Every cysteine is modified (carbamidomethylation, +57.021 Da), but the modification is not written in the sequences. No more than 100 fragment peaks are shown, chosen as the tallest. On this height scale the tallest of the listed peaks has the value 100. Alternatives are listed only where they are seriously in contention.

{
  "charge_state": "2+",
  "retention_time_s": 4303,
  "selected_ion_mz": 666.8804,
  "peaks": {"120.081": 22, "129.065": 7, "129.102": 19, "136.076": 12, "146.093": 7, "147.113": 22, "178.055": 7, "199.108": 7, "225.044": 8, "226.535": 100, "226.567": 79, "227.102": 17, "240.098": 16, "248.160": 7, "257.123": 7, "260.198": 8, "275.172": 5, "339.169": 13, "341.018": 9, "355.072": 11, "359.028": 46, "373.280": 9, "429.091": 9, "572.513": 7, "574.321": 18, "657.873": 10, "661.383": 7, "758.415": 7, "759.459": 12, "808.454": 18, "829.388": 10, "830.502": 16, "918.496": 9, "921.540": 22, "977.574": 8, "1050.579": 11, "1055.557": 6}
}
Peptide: QQVFAASDILLK
Confidence: very high
PTMs: none
Molecular formula: C61H101N15O18
Calculated mass: 1331.7449 Da
Precursor error: +1.0 ppm
Bonds covered: 7 of 11
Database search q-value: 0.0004
Observed mass: 1331.746 Da
Assignments:
imm F: 120.081
y1-H2O: 129.102
y1: 147.113
b2-NH3: 240.098
b2: 257.123
y2: 260.198
b3-NH3: 339.169
y3: 373.280
prec-H2O²⁺: 657.873
y7: 759.459
b8-H2O: 829.388
y8: 830.502
y9: 977.574
b10-H2O: 1055.557

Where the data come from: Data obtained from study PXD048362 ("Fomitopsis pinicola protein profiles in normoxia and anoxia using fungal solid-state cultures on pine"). Taxon: Fomitopsis pinicola. Shotgun proteomics compared the brown-rot fungus Fomitopsis pinicola grown in solid-state culture on pine wood under normoxia (air) and anoxia (nitrogen). The aim was to characterise the molecular changes, including wood-degrading enzymes, induced by each atmosphere. The peptides result from digestion with trypsin. Instrument | Orbitrap Exploris 480.